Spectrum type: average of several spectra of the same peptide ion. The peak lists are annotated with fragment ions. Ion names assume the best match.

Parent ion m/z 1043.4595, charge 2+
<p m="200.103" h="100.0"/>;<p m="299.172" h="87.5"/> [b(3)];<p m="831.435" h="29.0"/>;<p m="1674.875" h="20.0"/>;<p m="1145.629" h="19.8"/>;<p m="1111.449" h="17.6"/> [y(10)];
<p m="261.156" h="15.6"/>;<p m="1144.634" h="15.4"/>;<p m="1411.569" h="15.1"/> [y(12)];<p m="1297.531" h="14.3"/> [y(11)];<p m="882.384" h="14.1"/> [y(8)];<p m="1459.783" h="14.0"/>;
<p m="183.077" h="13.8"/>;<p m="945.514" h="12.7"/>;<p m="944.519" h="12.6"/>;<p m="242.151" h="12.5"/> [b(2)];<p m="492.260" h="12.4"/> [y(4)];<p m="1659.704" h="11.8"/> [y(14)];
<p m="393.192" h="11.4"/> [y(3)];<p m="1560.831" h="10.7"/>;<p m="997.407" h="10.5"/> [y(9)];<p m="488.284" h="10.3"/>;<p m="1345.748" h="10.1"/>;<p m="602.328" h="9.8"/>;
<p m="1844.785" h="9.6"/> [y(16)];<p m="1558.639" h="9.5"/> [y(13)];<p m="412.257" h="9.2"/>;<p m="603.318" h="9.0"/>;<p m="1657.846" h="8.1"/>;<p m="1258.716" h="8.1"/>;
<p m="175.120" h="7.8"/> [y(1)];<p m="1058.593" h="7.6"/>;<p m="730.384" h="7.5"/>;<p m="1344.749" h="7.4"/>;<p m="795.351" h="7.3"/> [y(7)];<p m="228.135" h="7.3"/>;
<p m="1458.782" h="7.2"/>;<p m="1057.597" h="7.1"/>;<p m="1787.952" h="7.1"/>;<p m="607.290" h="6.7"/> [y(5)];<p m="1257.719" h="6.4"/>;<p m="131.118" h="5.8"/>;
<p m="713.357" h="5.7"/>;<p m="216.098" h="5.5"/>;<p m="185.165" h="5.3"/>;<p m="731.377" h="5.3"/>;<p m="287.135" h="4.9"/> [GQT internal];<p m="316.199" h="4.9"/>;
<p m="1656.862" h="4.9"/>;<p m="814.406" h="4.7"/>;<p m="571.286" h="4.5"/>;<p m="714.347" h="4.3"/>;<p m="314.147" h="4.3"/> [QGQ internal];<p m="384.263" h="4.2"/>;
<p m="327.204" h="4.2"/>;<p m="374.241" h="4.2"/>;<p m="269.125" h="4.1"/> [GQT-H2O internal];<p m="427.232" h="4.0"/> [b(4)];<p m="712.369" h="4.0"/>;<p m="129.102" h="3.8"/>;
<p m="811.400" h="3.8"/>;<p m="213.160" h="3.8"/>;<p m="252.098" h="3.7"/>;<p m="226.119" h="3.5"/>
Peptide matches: {"LQGQTFNWNDSGMDVSMR": "99%"}
PTMs: none | Explained intensity: 36% | Order taken from the database: L1-Q2, G12-M13, S16-M17

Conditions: The sample was obtained from Escherichia coli. The peptide ions were fragmented by HCD.